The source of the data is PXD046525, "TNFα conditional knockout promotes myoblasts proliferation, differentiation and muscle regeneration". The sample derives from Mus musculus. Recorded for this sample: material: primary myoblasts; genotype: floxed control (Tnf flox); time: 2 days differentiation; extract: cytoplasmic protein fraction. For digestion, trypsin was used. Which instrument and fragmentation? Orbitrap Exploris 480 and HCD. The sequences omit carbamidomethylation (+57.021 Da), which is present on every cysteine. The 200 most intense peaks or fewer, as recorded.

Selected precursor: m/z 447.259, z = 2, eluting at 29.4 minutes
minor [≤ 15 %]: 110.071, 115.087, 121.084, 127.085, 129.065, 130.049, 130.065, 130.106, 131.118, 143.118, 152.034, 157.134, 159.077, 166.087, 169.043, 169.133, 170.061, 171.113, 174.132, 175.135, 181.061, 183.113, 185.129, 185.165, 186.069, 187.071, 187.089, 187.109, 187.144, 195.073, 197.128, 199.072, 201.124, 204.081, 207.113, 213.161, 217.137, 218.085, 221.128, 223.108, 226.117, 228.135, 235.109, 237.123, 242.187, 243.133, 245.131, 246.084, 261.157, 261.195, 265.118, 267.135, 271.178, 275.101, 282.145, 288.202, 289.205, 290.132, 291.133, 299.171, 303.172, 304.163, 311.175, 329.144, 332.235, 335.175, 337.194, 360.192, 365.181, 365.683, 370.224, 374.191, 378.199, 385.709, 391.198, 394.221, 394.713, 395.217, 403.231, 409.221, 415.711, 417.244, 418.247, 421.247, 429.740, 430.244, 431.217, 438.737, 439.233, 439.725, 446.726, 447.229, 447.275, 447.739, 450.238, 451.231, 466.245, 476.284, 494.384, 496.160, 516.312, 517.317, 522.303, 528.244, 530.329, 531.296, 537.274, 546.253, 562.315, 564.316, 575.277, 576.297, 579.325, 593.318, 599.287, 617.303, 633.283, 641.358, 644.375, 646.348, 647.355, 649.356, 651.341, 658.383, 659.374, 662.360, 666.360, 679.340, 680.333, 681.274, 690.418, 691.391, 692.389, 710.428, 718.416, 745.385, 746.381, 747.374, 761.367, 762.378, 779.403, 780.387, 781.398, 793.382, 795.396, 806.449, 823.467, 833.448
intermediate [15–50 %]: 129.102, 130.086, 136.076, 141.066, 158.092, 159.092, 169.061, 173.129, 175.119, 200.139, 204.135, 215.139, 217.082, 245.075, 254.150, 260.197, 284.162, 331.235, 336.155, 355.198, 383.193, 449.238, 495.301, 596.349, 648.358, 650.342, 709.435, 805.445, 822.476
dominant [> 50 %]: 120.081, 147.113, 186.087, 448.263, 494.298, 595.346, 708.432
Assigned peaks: y1 +K (147.113), y2 +I (260.197), y3 +A (331.235), y4 +Y (494.298), y5 +T (595.346), y6 +L (708.432), y7 +N (822.476), b2 +AN (186.087), b3 +L (299.171), y1-H2O (129.102), y1-NH3 (130.086), y2-H2O (242.187), y4-H2O (476.284), y6-H2O (690.418), y7-NH3 (805.445), y7-NH3++ (403.231), b2-NH3 (169.061), b3-NH3 (282.145), b4-NH3 (383.193), b5-NH3 (546.253), a2 (158.092), a3 (271.178), int AI-CO (157.134), int AI (185.129), int LT-CO (187.144), int LT-H2O (197.128), int NL-CO (200.139), int YA-CO (207.113), int LT (215.139), int NL (228.135), int YA (235.109), int TY-CO (237.123), int TY (265.118), int TYA (336.155), int LTYA (449.238), imm(Y) (136.076), b2 iso1 (187.089), y3 iso1 (332.235), int LTYA iso1 (450.238), y4 iso1 (495.301), y5 iso1 (596.349), y6 iso1 (709.435), y7-NH3 iso1 (806.449)
Candidate: ANLTYAIK
Match confidence: high
Theoretical neutral mass: 892.5018 Da; Explained intensity: 47%; From protein: Translation initiation factor eIF2B subunit alpha (Eif2b1, Q99LC8); Residues: 47-54; Protein's organism: Mus musculus; Measured neutral mass: 892.503 Da; Residues the ladder does not order: none